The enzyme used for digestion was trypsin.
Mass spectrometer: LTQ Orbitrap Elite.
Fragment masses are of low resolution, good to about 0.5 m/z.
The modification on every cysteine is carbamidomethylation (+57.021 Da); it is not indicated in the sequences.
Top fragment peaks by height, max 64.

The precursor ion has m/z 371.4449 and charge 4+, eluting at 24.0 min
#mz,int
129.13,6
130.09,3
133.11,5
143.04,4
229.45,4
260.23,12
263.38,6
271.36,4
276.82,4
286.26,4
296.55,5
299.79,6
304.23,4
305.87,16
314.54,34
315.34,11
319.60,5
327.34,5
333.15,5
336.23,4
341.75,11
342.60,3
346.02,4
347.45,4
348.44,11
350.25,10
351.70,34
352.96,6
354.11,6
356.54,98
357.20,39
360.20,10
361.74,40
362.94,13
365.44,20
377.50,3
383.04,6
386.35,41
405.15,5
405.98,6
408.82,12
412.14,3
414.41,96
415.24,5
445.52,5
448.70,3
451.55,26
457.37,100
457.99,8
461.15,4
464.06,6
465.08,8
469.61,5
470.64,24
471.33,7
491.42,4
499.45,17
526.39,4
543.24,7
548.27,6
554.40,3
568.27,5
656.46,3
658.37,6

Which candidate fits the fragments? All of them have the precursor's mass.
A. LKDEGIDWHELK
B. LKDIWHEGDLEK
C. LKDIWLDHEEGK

(A)
Matched b and y ions per candidate: 17 for A, 9 for B and 8 for C.

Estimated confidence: 0.99
Fragment assignments:
260.23: y2
314.54: y7+++
357.20: b3
386.35: b7++
408.82: b10+++ or y10-H2O+++
414.41: y6++
457.37: y11+++
499.45: y8++
543.24: b5
656.46: b6